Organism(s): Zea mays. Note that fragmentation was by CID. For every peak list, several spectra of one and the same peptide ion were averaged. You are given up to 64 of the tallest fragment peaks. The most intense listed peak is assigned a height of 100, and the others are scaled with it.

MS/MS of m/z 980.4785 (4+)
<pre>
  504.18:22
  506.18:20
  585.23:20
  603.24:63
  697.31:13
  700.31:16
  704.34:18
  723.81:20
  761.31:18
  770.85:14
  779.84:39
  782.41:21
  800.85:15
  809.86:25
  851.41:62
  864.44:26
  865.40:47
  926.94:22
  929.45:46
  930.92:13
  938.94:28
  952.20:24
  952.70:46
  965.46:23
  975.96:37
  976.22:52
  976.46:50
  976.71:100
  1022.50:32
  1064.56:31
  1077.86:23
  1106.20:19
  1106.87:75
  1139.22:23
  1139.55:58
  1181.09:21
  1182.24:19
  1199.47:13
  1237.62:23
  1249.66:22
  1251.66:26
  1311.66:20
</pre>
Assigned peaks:
ion	m/z
y5	704.34
y6	851.41
y10	1249.66
y13++	782.41
y15++	929.45
y16++	1022.50
y19++	1181.09
y20++	1237.62
y27+++	1106.20
y28+++	1139.22
b5	504.18
b6	603.24
b8	761.31
b11	1199.47
b14++	779.84
b6-H2O	585.23
b14-H2O++	770.85
parent-H2O++++	975.96
parent-NH3++++	976.22
parent-NH3++++ isotope	976.46
parent-NH3++++ 2nd isotope	976.71
y28+++ isotope	1139.55
Top hit: GGTC(cam)QVSAWDHVFLGLFWMYNSISVVIFHFSWK (90%)
Modifications: carbamidomethylation on C4; Chemical formula: C188H260N44O45S2; Theoretical neutral mass: 3917.8851 Da; Explained intensity: 59%; Cleavages seen: 12 of 32